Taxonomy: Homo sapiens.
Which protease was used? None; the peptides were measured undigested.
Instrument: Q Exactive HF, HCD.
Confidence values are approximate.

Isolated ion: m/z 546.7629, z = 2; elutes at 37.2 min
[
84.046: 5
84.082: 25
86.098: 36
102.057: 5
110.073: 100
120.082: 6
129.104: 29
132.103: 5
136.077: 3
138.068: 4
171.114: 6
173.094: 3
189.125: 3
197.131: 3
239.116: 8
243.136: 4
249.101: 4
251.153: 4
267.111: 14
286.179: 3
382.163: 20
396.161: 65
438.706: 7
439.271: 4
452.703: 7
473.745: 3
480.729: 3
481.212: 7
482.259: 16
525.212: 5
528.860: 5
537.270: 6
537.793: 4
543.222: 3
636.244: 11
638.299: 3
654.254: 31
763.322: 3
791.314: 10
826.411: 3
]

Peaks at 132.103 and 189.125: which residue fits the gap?
It works out to 57.022, which fits glycine (G) (residue mass 57.021).

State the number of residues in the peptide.
Number of residues: 10.

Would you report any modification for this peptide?
No, there is none to report.

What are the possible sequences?
HEDGSQHIGL, near certain, 99%

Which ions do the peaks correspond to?
84.046: E-18 immonium
86.098: L/I immonium
102.057: E immonium
110.073: H immonium
132.103: y1
171.114: y2-18
189.125: y2
239.116: a2
249.101: b2-18
251.153: internal HI
267.111: b2
396.161: b7^2+
439.271: y4
452.703: b8^2+
481.212: b9^2+
636.244: b6-18
654.254: b6
763.322: a7
791.314: b7
826.411: y8